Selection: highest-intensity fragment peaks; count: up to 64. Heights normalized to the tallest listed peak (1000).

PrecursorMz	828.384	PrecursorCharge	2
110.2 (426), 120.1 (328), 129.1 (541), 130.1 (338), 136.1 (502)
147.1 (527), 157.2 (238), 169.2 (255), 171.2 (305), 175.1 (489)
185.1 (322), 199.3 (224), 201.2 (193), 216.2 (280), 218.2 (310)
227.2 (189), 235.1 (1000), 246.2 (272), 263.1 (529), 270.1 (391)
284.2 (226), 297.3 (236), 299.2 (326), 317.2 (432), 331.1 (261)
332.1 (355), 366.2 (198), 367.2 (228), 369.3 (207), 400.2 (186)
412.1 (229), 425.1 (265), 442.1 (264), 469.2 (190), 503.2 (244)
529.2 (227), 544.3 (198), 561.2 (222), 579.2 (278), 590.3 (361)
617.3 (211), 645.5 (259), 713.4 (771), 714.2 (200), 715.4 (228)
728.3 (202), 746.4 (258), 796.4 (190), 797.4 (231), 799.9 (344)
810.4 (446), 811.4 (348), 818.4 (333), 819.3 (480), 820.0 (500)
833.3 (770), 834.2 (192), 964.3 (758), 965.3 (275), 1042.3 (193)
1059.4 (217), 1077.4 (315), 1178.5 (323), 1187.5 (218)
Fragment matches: 147.1 = y1 +K, 218.2 = y2 +A, 317.2 = y3 +V, 503.2 = y5 +GE, 617.3 = y6 +N, 746.4 = y7 +E, 833.3 = y8 +S, 964.3 = y9 +M, 1077.4 = y10 +L, 1178.5 = y11 +T, 263.1 = b2 +DF, 579.2 = b5 +SQT, 299.2 = y3-H2O, 728.3 = y7-H2O, 332.1 = b3-H2O, 561.2 = b5-H2O, 235.1 = a2, 819.3 = parent-H2O++, 120.1 = immonium F, 834.2 = y8 iso1, 965.3 = y9 iso1
Candidate sequences:
1. DFSQTLMSENGEVAK [99%]
Modified residues: none; Formula: C69H110N18O27S; Cleavages seen: 11 of 14; Residues the ladder does not order: D1-F2, S3-Q4, G11-E12

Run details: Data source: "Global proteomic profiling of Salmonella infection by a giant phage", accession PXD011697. Sample: Salmonella phage SPN3US. Recorded for this sample: material: cells; medium: M9CA medium with glucose. The proteins were cleaved with trypsin. The measurements were made on Orbitrap Fusion Lumos. Fragment masses are of low resolution, good to about 0.5 m/z.